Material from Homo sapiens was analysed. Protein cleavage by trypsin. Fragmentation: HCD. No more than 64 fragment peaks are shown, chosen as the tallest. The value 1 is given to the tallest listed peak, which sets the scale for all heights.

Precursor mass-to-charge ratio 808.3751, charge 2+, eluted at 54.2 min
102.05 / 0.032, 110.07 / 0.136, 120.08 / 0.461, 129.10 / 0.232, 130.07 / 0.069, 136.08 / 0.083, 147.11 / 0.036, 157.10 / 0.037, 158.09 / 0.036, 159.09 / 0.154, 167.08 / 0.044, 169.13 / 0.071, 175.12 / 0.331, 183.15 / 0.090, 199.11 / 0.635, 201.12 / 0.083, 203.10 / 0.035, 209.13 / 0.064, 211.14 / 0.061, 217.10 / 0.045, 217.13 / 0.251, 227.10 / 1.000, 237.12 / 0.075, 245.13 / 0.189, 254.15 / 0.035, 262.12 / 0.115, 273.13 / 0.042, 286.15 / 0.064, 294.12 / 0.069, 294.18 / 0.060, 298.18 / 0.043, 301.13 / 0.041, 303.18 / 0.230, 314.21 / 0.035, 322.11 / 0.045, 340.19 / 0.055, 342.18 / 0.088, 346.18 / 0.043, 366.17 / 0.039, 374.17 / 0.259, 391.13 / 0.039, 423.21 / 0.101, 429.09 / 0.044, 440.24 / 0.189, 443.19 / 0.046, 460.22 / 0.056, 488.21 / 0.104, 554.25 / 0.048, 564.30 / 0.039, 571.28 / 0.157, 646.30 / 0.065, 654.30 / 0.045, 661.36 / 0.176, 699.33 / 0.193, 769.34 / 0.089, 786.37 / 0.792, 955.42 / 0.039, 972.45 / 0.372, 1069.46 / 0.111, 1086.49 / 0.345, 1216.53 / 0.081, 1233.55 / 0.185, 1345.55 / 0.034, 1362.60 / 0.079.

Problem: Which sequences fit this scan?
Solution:
1) [Carbamyl]-IPEFNWSQMHQR, probability 99%

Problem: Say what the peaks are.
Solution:
internal PE	227.10
y_6	786.37
internal PE-CO	199.11
Imm-F	120.08
y_7	972.45
y_8	1086.49
y_1	175.12
internal PEF	374.17
a_1	129.10
y_2	303.18
y_5	699.33
y_3	440.24
y_9	1233.55
y_4	571.28
Imm-W	159.09
Imm-H	110.07
internal FN	262.12
y_8-NH3	1069.46
internal PEFN	488.21
y_3-NH3	423.21
y_6-NH3	769.34
y_9-NH3	1216.53
y_10	1362.60
y_2-NH3	286.15
y_4-NH3	554.25
internal NW-CO	273.13
internal NW	301.13
y_7-NH3	955.42
b_1	157.10
y_1-NH3	158.09
b_2	254.15
Imm-E	102.05